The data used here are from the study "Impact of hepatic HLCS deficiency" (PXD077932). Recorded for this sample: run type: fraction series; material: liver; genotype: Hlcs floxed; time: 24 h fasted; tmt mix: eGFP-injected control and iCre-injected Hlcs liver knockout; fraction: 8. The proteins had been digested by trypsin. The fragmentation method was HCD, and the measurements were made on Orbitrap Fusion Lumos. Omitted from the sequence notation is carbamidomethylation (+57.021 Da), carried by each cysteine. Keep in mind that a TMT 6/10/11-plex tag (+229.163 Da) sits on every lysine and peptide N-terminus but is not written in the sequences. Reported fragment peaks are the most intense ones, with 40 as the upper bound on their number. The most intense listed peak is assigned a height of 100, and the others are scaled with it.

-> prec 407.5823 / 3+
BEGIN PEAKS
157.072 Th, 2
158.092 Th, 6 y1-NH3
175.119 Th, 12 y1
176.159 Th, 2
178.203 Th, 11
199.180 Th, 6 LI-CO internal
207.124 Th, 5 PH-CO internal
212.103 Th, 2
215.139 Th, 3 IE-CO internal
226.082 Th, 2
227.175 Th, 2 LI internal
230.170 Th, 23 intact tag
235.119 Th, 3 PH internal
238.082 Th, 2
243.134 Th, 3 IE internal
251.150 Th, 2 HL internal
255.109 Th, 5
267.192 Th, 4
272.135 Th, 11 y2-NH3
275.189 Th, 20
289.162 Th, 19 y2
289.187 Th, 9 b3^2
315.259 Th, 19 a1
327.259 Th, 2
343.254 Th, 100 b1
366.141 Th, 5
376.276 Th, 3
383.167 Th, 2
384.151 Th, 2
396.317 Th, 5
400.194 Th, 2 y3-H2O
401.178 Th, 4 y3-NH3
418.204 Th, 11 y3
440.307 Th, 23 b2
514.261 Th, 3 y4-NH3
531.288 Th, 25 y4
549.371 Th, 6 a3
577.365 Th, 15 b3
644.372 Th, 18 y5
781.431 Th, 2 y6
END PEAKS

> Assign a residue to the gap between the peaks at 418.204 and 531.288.
The residue matching the gap of 113.084 is leucine or isoleucine (L/I), residue mass 113.084.

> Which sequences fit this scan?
{"LPHLIENR": "99%"}

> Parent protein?
Indoleamine 2,3-dioxygenase 2 (Ido2, Q8R0V5), residues 50 to 57.

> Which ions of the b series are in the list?
b1, b2 and b3.

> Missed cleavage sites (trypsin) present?
None.